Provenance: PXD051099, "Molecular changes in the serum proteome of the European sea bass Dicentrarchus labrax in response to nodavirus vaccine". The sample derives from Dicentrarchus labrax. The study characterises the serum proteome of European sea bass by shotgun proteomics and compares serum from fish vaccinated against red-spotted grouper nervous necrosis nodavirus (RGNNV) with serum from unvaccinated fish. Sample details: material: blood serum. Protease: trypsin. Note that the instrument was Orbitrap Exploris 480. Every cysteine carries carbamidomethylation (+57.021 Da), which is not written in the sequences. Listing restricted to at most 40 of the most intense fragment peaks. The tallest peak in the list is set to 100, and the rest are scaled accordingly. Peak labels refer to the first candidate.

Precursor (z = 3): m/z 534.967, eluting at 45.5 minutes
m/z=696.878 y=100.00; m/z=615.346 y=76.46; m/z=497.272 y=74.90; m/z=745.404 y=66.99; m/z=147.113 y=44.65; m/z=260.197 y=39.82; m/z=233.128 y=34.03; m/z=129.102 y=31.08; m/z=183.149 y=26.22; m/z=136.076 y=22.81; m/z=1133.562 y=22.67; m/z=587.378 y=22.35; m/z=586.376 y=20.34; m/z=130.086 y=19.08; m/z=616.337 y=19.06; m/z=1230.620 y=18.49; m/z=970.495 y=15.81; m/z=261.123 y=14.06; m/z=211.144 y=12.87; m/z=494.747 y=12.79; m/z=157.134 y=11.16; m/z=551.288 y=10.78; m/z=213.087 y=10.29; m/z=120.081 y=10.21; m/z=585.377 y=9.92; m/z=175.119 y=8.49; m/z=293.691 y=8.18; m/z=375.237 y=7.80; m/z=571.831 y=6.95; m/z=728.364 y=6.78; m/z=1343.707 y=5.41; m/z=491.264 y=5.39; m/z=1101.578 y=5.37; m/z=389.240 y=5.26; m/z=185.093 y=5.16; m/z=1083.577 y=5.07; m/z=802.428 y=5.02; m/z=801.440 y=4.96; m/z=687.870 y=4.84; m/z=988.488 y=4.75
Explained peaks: 129.102: y1-H2O, 130.086: y1-NH3, 136.076: Imm-Y, 147.113: y1, 183.149: a2, 211.144: b2, 233.128: internal PY-CO, 260.197: y2, 261.123: internal PY, 389.240: y3, 497.272: y13^3, 551.288: b10^2, 571.831: y10^2, 615.346: y11^2, 687.870: y12-H2O^2, 696.878: y12^2, 745.404: y13^2, 1101.578: b10, 1343.707: b12
Best hit: LPYSAVRGEQLEIK
How sure: tentative
Other candidates: LPYSAVRGEQIEIK (tentative)
Precursor neutral mass: 1601.879 Da